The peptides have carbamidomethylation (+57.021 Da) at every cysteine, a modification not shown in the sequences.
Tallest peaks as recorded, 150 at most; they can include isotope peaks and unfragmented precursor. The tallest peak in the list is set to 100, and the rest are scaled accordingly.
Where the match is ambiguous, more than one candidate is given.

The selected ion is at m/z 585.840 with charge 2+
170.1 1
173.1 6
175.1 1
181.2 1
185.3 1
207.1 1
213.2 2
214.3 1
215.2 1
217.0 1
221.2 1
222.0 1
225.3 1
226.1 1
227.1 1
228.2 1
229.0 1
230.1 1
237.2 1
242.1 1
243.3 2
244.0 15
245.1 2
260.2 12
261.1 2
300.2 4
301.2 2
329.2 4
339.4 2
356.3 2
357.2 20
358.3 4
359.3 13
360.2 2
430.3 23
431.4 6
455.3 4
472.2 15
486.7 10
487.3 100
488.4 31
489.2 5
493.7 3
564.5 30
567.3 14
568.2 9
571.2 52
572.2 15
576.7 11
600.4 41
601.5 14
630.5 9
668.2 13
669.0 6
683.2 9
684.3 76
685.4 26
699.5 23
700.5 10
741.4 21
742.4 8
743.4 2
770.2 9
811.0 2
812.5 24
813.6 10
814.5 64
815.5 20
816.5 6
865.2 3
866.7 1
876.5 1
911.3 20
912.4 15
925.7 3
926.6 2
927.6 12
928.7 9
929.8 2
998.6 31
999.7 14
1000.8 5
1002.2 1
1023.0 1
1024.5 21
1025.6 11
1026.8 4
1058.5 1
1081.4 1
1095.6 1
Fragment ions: 260.2 (y2), 359.3 (y3), 430.3 (y4), 487.3 (y5), 600.4 (y6), 699.5 (y7), 814.5 (y8), 927.6 (y9), 998.6 (y10), 173.1 (b1), 244.0 (b2), 357.2 (b3), 472.2 (b4), 571.2 (b5), 684.3 (b6), 741.4 (b7), 812.5 (b8), 1024.5 (b10), 455.3 (y9-H2O²⁺), 329.2 (a3), 576.7 (p-H2O²⁺), 358.3 (b3+i), 360.2 (y3+i), 431.4 (y4+i), 488.4 (y5+i), 572.2 (b5+i), 601.5 (y6+i), 685.4 (b6+i), 700.5 (y7+i), 742.4 (b7+i), 813.6 (b8+i), 815.5 (y8+i), 928.7 (y9+i), 999.7 (y10+i), 1025.6 (b10+i)
Peptide matches: {"[Carbamyl]-EALDVLGAVLK": "90%"}
Modified residues: carbamylation on the N-terminus
Chemical formula: C52H91N13O17
Intensity explained: 78%
Bonds covered: 10 of 10
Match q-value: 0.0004
Taxon: Homo sapiens
Order not fixed by the main ion series: none

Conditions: Species listed for the study: Homo sapiens and Mus musculus. Polysome or detergent-resistant aggregate proteins precipitated with methanol-chloroform, reduced, alkylated and trypsin digested in urea. Peptides were separated by nanoLC on a C18 EASY-Spray column and analysed by data-dependent MS/MS on a Q Exactive Plus or Orbitrap Elite. Experimental condition: method: CID, ion trap MS/MS peak list (MaxQuant). The digesting enzyme was trypsin. Fragment masses are of low resolution, good to about 0.5 m/z.